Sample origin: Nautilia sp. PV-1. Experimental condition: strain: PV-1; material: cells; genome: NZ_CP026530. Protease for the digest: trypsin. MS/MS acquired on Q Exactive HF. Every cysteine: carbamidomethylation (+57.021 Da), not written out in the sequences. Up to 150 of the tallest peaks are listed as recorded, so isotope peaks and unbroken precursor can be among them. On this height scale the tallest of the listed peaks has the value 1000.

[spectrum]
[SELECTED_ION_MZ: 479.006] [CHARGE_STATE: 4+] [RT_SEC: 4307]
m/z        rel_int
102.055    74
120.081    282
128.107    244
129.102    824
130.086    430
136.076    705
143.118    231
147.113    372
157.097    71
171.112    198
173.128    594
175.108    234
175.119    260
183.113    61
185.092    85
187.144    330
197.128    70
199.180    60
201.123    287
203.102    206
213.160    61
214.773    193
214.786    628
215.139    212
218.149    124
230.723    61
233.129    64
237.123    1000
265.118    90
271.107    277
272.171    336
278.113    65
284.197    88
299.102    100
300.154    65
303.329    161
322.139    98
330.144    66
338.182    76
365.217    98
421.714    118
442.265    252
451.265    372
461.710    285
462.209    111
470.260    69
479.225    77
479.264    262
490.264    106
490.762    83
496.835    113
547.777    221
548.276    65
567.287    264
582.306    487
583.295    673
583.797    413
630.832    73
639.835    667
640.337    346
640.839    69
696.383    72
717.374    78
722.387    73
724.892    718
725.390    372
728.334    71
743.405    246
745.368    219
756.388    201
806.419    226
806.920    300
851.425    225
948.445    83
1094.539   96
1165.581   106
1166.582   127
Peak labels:
- y1+ +K, 147.113
- y2+ +A, 218.149
- y3+ +F, 365.217
- y3++, 183.113
- y6+ +DKN, 722.387
- y7+ +E, 851.425
- y8++ +K, 490.264
- y9+ +D, 1094.539
- y9++, 547.777
- y10+ +A, 1165.581
- y10++, 583.295
- y11++ +I, 639.835
- y12++ +I, 696.383
- y13++ +G, 724.892
- y14++ +Y, 806.419
- b2+ +VT, 201.123
- y1-H2O+, 129.102
- y1-NH3+, 130.086
- y11-H2O++, 630.832
- a2+, 173.128
- internal GII, 284.197
- internal IAD, 300.154
- internal TYG, 322.139
- imm(E), 102.055
- imm(F), 120.081
- imm(Y), 136.076
- y8++ iso1, 490.762
- y9++ iso1, 548.276
- y10++ iso1, 583.797
- y11++ iso1, 640.337
- y11++ iso2, 640.839
- y13++ iso1, 725.390
- y14++ iso1, 806.920
- y10+ iso1, 1166.582
Peptide call: VTTYGIIADKEDKNFAK
Certainty: confident, 99%
PTMs: none
Calculated monoisotopic mass: 1911.9942 Da
Share of listed intensity explained: 51%
Backbone bonds with an ion: 13 of 16
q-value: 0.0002
Protein match: Ribonuclease J (rnj, B9L716)
Position in protein: 540-556
Neutral mass: 1911.995 Da